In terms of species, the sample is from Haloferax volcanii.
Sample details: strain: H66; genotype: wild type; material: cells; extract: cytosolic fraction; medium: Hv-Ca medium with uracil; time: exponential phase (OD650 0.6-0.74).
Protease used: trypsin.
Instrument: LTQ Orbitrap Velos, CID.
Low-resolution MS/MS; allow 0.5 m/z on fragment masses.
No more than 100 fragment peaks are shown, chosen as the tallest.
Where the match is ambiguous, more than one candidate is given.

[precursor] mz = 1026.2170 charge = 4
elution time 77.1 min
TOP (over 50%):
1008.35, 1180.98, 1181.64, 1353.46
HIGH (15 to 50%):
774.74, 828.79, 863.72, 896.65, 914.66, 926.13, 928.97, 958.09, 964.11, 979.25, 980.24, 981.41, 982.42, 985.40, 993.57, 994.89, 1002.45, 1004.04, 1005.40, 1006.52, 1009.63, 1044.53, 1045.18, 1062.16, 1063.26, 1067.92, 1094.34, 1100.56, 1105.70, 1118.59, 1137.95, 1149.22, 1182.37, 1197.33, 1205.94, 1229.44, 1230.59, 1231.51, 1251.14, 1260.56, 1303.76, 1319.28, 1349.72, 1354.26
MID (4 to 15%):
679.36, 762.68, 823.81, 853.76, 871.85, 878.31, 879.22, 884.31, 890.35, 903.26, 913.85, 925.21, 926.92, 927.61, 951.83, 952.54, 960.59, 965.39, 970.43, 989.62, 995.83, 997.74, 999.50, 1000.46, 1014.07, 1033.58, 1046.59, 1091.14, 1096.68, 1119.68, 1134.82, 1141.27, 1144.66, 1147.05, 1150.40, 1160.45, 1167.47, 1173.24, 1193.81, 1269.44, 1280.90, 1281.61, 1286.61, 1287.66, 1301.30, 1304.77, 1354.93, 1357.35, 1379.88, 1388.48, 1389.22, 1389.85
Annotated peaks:
1118.59  y9
1149.22  y21++
960.59  b9
1033.58  b22++
1091.14  b23++
1119.68  y9 isotope
Proposed peptides:
- ITDSEILTSSGGDVTGSAISSSDAGNLYVN[Deamidated]ADYNYESAEK: 0.20
- ITDSEILTSSGGDVTGSAISSSDAGNLYVNADYN[Deamidated]YESAEK: 0.15
- ITDSEILTSSGGDVTGSAISSSDAGN[Deamidated]LYVNADYNYESAEK: 0.10
- ITDSEILTSSGGDVTGSAISSSDAGNLYVNADYNYESAEK isolated at M+1: 0.05
- none of these: 0.50
Observed mass: 4100.839 Da